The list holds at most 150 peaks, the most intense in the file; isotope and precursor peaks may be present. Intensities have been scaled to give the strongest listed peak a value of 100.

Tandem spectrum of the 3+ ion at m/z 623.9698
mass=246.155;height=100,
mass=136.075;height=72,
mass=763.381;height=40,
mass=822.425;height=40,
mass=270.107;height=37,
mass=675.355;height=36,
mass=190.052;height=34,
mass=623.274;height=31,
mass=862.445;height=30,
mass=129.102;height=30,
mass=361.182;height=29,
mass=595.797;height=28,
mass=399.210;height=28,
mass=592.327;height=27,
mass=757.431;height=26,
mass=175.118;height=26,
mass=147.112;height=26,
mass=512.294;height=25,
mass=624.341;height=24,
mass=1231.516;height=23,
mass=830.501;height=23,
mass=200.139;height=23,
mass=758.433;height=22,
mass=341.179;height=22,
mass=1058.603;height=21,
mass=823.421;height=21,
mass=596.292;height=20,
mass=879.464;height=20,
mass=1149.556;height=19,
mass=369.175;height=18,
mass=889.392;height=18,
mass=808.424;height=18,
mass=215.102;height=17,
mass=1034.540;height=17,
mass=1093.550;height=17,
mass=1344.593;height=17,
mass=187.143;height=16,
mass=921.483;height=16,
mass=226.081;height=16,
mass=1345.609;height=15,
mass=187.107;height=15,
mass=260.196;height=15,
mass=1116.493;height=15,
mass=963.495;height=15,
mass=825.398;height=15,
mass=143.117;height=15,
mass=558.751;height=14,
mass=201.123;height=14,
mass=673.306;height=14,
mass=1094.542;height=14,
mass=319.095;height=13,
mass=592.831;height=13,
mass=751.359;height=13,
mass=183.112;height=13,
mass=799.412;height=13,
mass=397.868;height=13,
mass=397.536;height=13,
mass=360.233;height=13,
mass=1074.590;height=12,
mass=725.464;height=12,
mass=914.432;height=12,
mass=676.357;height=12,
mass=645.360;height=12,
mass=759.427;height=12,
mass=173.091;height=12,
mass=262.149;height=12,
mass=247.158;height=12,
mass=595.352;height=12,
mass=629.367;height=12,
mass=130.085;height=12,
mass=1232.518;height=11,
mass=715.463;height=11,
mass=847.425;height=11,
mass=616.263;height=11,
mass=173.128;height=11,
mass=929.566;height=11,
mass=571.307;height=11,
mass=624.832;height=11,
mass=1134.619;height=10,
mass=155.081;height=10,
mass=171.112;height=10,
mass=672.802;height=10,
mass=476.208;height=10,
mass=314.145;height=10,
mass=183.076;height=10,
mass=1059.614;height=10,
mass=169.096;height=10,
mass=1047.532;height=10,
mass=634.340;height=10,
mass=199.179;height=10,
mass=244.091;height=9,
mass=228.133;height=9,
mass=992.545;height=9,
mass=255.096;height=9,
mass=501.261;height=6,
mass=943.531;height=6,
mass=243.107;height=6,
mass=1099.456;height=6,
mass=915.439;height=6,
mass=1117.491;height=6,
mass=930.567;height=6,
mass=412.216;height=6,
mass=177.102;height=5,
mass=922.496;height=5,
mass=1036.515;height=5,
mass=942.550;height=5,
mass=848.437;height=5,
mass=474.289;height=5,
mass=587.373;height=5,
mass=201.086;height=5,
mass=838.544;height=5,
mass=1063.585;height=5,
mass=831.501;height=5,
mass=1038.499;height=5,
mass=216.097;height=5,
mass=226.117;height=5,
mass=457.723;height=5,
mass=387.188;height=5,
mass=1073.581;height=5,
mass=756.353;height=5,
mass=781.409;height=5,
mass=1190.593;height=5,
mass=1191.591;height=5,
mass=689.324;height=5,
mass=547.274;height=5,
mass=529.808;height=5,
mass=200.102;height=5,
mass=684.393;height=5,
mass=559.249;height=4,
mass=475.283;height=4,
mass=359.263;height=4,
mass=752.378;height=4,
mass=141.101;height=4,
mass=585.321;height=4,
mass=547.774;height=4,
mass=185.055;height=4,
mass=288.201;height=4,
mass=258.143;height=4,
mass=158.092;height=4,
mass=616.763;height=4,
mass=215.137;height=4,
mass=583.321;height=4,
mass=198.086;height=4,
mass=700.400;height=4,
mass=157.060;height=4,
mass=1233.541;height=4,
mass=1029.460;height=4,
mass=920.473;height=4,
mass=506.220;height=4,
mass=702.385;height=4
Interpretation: VAQNILDSDYKFDN[Deamidated]AR (0.99)
Molecular formula: C81H124N22O29
Error: -1.5 ppm
Explained intensity: 23%
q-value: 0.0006
From protein: F-ATPase gamma subunit (MEDL_4040, A0A8S3PYB2)
Residues: 145-160
Fragment ions: 175.118 [y1], 246.155 [y2], 361.182 [y3], 476.208 [y4], 914.432 [y7], 457.723 [y7^2], 1029.460 [y8], 1116.493 [y9], 558.751 [y9^2], 1231.516 [y10], 616.263 [y10^2], 1344.593 [y11], 672.802 [y11^2], 171.112 [b2], 158.092 [y1-NH3], 1099.456 [y9-NH3], 143.117 [a2], 314.145 [internal-AQN], 506.220 [internal-KFDN[Deamidated]], 136.075 [imm(Y)], 247.158 [y2 13C], 559.249 [y9^2 13C], 616.763 [y10^2 13C], 673.306 [y11^2 13C], 915.439 [y7 13C], 1117.491 [y9 13C], 1232.518 [y10 13C]

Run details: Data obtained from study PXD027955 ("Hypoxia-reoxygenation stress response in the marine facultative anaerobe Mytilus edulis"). Source species: Mytilus edulis. Sample details: material: digestive gland mitochondria; extract: phosphoprotein enrichment; treatment: hypoxia-reoxygenation (10 min anoxia, 15 min reoxygenation). Protein cleavage by trypsin. Acquired on Q Exactive.